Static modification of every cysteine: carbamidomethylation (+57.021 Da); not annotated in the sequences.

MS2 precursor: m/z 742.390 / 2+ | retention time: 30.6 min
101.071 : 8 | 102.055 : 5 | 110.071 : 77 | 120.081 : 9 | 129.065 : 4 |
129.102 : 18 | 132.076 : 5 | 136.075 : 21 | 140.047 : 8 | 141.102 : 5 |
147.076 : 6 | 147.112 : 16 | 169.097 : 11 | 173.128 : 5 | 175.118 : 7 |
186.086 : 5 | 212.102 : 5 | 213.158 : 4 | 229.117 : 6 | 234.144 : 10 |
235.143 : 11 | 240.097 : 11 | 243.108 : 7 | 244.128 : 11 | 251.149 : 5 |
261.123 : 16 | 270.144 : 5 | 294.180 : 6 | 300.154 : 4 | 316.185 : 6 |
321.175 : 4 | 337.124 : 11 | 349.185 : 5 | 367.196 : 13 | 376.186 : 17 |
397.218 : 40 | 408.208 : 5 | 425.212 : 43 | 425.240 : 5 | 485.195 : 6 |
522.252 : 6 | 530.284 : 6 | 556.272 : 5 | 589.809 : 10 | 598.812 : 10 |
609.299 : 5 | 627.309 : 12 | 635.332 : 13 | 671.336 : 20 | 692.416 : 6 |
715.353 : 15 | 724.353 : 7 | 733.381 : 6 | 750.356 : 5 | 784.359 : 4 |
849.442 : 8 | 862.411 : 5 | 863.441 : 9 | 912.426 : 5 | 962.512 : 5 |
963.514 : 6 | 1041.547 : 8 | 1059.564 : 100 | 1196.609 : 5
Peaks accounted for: {"147.112": "y1+", "234.144": "y2+", "321.175": "y3+", "408.208": "y4+", "522.252": "y5+", "635.332": "y6+", "750.356": "y7+", "863.441": "y8+", "1059.564": "y10+", "530.284": "y10++", "1196.609": "y11+", "598.812": "y11++", "425.212": "b4+", "849.442": "b8+", "129.102": "y1-H2O+", "1041.547": "y10-H2O+", "589.809": "y11-H2O++", "270.144": "b3-H2O+", "147.076": "a2+", "397.218": "a4+", "733.381": "precursor-H2O++", "213.158": "internal-VL", "229.117": "internal-LD", "251.149": "internal-LH", "425.240": "internal-PVLD", "110.071": "Imm-H"}
First choice: SSLHPVLDLNSSSK (confidence 99%)
Formula: C63H106N18O23
Theoretical neutral mass: 1482.7678 Da
Matched intensity: 58%
Cleavages seen: 10 of 13
Source protein: Uncharacterized protein LOC116293405 (LOC116293405, A0A6P8HNS4)
Precursor neutral mass: 1482.765 Da

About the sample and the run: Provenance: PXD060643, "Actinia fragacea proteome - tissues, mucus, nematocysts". The sample was sourced from Actinia fragacea. Sample details: extract: SDT buffer protein extract, trypsin digest. The peptides come from proteins digested with trypsin. MS/MS acquired on Q Exactive HF.